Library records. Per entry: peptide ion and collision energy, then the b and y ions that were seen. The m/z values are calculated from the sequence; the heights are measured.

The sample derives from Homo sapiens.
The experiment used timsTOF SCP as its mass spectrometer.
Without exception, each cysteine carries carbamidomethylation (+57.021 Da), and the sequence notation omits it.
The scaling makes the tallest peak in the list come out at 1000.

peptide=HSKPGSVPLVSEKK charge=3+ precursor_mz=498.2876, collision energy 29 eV
297.653 ... 626 (b6^2);
395.714 ... 928 (b8^2);
400.747 ... 763 (y7^2);
450.246 ... 770 (b4);
491.282 ... 1000 (y4);
507.267 ... 633 (b5);
590.351 ... 763 (y5);
693.368 ... 216 (b7);
703.435 ... 662 (y6);
800.488 ... 705 (y7)

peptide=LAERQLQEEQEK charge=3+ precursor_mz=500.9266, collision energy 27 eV
404.214 ... 290 (y3);
470.272 ... 768 (b4);
533.257 ... 432 (y4);
658.826 ... 735 (y10^2);
662.299 ... 432 (y5);
677.833 ... 606 (b11^2);
694.344 ... 1000 (y11^2);
711.415 ... 555 (b6);
903.442 ... 594 (y7)

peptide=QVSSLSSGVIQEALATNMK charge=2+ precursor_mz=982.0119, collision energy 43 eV
315.166 ... 767 (b3);
392.196 ... 595 (y3);
493.244 ... 828 (y4);
515.282 ... 854 (b5);
564.281 ... 845 (y5);
677.365 ... 939 (y6);
689.346 ... 586 (b7);
746.368 ... 741 (b8);
748.402 ... 793 (y7);
845.436 ... 207 (b9);
958.520 ... 448 (b10);
1005.503 ... 250 (y9);
1118.587 ... 1000 (y10);
1217.656 ... 526 (y11)

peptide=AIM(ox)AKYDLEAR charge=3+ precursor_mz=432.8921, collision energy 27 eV
332.164 ... 545 (b3);
375.199 ... 713 (y3);
447.738 ... 518 (y7^2);
483.256 ... 951 (y8^2);
488.283 ... 797 (y4);
556.774 ... 1000 (y9^2);
603.310 ... 720 (y5);
766.373 ... 566 (y6);
894.468 ... 189 (y7);
965.505 ... 476 (y8)